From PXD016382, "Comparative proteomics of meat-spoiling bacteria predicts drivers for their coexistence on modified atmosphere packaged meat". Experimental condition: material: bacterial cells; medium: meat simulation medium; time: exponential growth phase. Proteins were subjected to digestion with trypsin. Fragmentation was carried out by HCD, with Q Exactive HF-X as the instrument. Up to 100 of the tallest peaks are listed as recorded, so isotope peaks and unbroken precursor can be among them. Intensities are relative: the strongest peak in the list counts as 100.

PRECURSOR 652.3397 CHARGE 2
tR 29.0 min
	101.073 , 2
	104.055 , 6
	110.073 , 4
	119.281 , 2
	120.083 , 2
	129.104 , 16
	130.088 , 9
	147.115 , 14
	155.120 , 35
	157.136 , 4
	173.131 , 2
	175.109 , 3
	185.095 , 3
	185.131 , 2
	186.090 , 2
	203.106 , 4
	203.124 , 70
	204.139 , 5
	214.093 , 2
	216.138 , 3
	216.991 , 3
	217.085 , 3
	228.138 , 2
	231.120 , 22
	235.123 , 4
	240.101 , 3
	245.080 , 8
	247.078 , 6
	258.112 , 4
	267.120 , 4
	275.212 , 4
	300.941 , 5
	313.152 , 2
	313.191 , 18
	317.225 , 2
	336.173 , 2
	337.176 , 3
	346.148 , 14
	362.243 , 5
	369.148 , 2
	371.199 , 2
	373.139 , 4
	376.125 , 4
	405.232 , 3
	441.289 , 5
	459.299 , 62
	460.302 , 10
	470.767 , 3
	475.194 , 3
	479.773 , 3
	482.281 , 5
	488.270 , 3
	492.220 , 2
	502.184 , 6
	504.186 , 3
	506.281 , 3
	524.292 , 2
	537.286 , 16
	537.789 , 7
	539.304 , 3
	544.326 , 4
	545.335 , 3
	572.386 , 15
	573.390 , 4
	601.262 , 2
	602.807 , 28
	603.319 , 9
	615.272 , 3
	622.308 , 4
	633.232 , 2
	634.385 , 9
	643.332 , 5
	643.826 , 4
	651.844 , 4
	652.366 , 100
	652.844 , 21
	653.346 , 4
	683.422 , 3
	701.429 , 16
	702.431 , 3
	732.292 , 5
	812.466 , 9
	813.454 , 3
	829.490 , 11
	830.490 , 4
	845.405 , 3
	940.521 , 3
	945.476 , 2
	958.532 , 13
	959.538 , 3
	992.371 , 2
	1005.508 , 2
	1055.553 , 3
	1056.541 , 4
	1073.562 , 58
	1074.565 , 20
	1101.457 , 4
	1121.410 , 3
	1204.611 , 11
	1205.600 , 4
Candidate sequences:
#1 VMDEQELPSKK (0.99)
Formula: C55H94N14O20S
Calculated monoisotopic mass: 1302.6490 Da
Backbone bonds with an ion: 10 of 10
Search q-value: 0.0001
Protein: Ribosomal RNA small subunit methyltransferase I (rsmI, A0AAW8R5R4)
Location: 259-269
Species: Carnobacterium divergens
Residues the ladder does not order: none
Ions assigned:
| m/z | ion |
|---|---|
| 101.073 | imm. Q |
| 104.055 | imm. M |
| 129.104 | y1-H2O+ |
| 130.088 | y1-NH3+ |
| 147.115 | y1+ |
| 185.095 | int. PS |
| 203.124 | a2+ |
| 216.138 | int. SK |
| 217.085 | int. DE-CO |
| 231.120 | b2+ |
| 240.101 | int. EQ-H2O |
| 245.080 | int. DE |
| 247.078 | int. MD |
| 258.112 | int. EQ |
| 275.212 | y2+ |
| 313.191 | int. PSK |
| 346.148 | b3+ |
| 362.243 | y3+ |
| 371.199 | int. QEL |
| 373.139 | int. DEQ |
| 376.125 | int. MDE |
| 441.289 | y4-H2O+ |
| 459.299 | y4+ |
| 460.302 | y4+ iso1 |
| 470.767 | y8-H2O++ |
| 475.194 | b4+ |
| 479.773 | y8++ |
| 502.184 | int. DEQE |
| 504.186 | int. MDEQ |
| 537.286 | y9++ |
| 537.789 | y9++ iso1 |
| 572.386 | y5+ |
| 573.390 | y5+ iso1 |
| 602.807 | y10++ |
| 643.332 | prec-H2O++ |
| 683.422 | y6-H2O+ |
| 701.429 | y6+ |
| 702.431 | y6+ iso1 |
| 732.292 | b6+ |
| 812.466 | y7-NH3+ |
| 829.490 | y7+ |
| 830.490 | y7+ iso1 |
| 940.521 | y8-H2O+ |
| 958.532 | y8+ |
| 959.538 | y8+ iso1 |
| 1055.553 | y9-H2O+ |
| 1056.541 | y9-NH3+ |
| 1073.562 | y9+ |
| 1074.565 | y9+ iso1 |
| 1204.611 | y10+ |